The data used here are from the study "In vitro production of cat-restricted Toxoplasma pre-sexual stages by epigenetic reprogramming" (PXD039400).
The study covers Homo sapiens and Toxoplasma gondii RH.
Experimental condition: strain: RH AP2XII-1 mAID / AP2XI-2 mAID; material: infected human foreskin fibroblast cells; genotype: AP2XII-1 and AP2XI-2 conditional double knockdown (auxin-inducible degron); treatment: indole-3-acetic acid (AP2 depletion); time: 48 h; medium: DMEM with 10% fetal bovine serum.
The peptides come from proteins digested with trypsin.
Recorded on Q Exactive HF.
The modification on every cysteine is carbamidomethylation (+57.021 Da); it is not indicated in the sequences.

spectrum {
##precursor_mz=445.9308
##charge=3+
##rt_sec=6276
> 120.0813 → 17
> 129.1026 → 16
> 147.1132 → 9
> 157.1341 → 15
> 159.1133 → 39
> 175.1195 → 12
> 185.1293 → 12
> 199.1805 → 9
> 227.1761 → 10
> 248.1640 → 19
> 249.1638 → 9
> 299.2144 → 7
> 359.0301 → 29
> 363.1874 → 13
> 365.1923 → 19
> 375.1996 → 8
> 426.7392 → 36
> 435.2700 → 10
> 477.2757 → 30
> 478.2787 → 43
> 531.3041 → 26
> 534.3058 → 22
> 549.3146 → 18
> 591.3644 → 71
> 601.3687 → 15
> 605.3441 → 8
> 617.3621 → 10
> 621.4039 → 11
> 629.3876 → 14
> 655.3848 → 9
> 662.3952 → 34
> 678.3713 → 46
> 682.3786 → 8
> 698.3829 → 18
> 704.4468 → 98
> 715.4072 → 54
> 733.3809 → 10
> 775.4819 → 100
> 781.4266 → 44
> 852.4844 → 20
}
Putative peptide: SVLALHNLINNK (0.90)
Modified residues: none
Calculated monoisotopic mass: 1334.7670 Da
Mass error: +2.6 ppm
Matched intensity: 27%
Backbone bonds with an ion: 5 of 11
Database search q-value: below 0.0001
From protein: 26S proteasome regulatory subunit, putative (BN1205_016350, B9PHD3)
Protein positions: 293-304
Species: Toxoplasma gondii
Precursor neutral mass: 1334.771 Da
Order not fixed by the main ion series: S1-L5
What each peak is: 147.1132 y1, 375.1996 y3, 601.3687 y5, 715.4072 y6, 426.7392 y7++, 129.1026 y1-H2O, 698.3829 y6-NH3, 159.1133 a2, 365.1923 internal LHN, 435.2700 internal LALH, 478.2787 internal LHNL